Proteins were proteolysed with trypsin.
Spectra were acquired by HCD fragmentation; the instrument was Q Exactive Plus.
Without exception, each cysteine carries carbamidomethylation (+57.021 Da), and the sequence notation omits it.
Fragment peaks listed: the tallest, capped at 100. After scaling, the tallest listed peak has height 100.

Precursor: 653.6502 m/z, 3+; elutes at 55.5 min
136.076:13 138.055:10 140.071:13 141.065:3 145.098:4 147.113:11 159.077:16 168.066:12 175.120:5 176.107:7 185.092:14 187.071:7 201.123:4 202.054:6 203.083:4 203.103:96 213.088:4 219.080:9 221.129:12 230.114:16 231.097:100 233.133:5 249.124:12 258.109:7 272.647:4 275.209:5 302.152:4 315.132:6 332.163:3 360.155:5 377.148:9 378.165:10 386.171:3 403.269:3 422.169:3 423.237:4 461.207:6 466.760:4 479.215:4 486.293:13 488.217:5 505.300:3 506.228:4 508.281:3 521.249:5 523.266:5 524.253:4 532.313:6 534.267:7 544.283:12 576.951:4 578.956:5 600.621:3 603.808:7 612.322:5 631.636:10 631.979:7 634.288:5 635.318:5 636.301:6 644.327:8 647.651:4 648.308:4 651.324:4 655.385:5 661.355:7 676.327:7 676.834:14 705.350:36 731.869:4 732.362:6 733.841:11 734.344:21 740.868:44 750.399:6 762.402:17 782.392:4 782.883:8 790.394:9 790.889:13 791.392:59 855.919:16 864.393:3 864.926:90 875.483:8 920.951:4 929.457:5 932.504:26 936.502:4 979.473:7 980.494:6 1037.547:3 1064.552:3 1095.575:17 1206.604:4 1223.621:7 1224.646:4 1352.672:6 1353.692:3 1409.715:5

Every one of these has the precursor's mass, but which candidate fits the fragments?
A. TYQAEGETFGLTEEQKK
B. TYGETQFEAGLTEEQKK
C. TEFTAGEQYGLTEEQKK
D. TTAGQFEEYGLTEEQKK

C. Count of matched b and y ions: 10 for A, 10 for B, 23 for C and 12 for D.

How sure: almost certain
Ion assignments: 231.097: b2; 203.103: a2; 864.926: y15^2+; 791.392: y14^2+; 740.868: y13^2+; 705.350: y12^2+; 932.504: y8; 762.402: y6; 1095.575: y9; 159.077: internal-GE-CO; 230.114: internal-TAG; 855.919: y15-H2O^2+; 676.834: y11^2+; 136.076: imm Y; 221.129: internal-FT-CO; 249.124: internal-FT; 147.113: y1; 378.165: b3; 875.483: y7; 782.883: y14-NH3^2+; 644.327: y5-NH3; 603.808: y10-NH3^2+; 187.071: internal-GE; 1223.621: y10; 661.355: y5; 258.109: internal-EQ; 532.313: y4; 732.362: y13-NH3^2+; 461.207: b4-H2O; 315.132: internal-GEQ; 1352.672: y11; 929.457: y16^2+; 1409.715: y12; 360.155: b3-H2O; 275.209: y2; 612.322: y10^2+; 731.869: y13-H2O^2+; 479.215: b4; 782.392: y14-H2O^2+; 576.951: y15^3+; 466.760: y8^2+; 920.951: y16-NH3^2+; 1206.604: y10-NH3; 213.088: b2-H2O; 647.651: prec-H2O^3+; 403.269: y3; 386.171: internal-AGEQ